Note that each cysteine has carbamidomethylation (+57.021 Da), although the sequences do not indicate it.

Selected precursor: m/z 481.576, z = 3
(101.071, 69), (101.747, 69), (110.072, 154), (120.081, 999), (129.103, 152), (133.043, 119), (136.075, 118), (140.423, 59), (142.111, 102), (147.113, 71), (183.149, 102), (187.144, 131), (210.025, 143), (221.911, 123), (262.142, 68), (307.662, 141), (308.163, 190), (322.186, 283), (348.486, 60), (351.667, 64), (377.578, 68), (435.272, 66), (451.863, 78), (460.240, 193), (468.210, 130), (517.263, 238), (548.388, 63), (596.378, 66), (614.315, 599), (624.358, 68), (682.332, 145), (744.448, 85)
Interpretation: IAHISCFPGPTDK
Posterior probability: 99%
Modified residues: only the fixed ones
Elemental formula: C64H99N17O19S
Matched intensity: 67%
Bond coverage: 8 of 12
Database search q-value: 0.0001
Neutral mass: 1441.706 Da
Residues whose order the peaks leave open: I1-H3, S5-C6, P10-T11
Peak labels: y1 147.113, y2 262.142, y4 460.240, y5 517.263, y6 614.315, y6++ 307.662, b3 322.186, b4 435.272, b6 682.332, y1-H2O 129.103, internal-PGPTD 468.210, imm H 110.072, imm F 120.081, imm C(cam) 133.043

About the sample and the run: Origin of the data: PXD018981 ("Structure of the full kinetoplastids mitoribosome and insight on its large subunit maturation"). The study covers Leishmania tarentolae and Trypanosoma cruzi cruzi. The peptides come from proteins digested with trypsin. The instrument was Q Exactive.